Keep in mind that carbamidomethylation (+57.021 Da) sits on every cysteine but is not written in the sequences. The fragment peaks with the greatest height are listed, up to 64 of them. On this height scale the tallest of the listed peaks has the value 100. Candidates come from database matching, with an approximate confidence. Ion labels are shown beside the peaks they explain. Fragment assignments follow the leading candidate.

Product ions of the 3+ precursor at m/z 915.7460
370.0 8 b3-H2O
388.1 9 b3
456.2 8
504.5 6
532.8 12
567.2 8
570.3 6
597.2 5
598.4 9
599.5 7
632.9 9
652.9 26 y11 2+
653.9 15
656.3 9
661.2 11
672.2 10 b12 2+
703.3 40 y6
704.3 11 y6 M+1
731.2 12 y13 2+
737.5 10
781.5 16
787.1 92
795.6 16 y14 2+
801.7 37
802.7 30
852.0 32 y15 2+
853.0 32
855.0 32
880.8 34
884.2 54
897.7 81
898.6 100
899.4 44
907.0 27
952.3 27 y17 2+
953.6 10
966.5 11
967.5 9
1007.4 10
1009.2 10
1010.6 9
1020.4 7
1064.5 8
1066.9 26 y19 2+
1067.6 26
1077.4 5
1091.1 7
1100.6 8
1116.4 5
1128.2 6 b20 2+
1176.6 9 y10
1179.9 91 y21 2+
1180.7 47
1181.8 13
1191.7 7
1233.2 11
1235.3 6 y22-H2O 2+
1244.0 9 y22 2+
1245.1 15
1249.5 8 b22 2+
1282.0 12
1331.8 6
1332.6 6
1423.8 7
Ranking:
  EEEPENN[Deamidated]TVIEGVKEESQPDENTK 50%
  EEEPEN[Deamidated]NTVIEGVKEESQPDENTK 40%
Protein's organism: Saccharomyces cerevisiae

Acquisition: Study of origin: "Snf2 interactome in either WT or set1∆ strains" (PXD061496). Species sampled: Saccharomyces cerevisiae. Conditions of this sample: material: Snf2-GFP affinity purification; extract: GFP nanobody pull-down, in-gel trypsin digest. Cleavage enzyme: trypsin. Analysis was carried out on Orbitrap Fusion. Fragment masses are of low resolution, good to about 0.5 m/z.